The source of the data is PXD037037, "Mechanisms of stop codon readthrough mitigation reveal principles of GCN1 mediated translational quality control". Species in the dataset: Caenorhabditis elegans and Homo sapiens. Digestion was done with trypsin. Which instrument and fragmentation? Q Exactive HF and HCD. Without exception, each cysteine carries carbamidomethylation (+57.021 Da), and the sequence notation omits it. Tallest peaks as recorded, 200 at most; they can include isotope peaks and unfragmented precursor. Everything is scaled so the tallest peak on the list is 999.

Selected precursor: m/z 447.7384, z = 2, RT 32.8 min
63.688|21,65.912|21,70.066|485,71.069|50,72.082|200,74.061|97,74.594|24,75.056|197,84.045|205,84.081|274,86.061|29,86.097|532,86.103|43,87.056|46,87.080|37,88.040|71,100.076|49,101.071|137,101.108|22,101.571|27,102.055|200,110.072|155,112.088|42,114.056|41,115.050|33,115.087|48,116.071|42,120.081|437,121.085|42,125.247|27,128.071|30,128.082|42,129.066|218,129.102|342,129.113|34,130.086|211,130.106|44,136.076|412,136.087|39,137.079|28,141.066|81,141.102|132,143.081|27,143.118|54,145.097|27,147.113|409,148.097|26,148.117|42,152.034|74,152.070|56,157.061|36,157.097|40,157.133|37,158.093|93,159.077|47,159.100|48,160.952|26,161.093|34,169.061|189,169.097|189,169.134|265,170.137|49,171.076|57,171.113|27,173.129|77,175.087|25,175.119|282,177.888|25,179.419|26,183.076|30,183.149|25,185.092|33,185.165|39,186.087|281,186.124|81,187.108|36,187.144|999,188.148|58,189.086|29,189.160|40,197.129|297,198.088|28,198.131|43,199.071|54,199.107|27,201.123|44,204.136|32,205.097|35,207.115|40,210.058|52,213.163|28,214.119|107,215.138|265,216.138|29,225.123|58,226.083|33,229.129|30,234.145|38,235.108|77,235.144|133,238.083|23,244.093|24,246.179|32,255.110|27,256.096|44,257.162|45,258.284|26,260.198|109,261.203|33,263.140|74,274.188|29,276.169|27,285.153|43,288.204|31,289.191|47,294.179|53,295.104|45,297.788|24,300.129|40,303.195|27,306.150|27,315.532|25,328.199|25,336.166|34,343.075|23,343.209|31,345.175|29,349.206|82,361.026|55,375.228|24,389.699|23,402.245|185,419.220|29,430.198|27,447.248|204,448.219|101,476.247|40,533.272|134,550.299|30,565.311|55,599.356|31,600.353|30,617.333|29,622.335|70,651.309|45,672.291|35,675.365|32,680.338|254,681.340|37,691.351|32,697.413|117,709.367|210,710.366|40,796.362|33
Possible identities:
1. TIFGGGQSK (0.98)
Calculated monoisotopic mass: 893.4607 Da; Mass error: +1.7 ppm; Source protein: WD_REPEATS_REGION domain-containing protein (sec-12, Q21115)
Peak assignments: 74.061 a1, 84.045 imm(Q-NH3), 84.081 imm(K-NH3), 86.097 imm(L/I), 101.071 imm(Q), 101.108 imm(K), 120.081 imm(F), 121.085 imm(F) iso1, 129.102 y1-H2O, 130.086 y1-NH3, 130.106 y1-H2O iso1, 147.113 y1, 148.117 y1 iso1, 187.144 a2, 188.148 a2 iso1, 197.129 b2-H2O, 198.131 b2-H2O iso1, 215.138 b2, 234.145 y2, 300.129 internal-GGGQ, 345.175 y3-NH3, 419.220 y4, 476.247 b5, 533.272 b6, 680.338 y7, 681.340 y7 iso1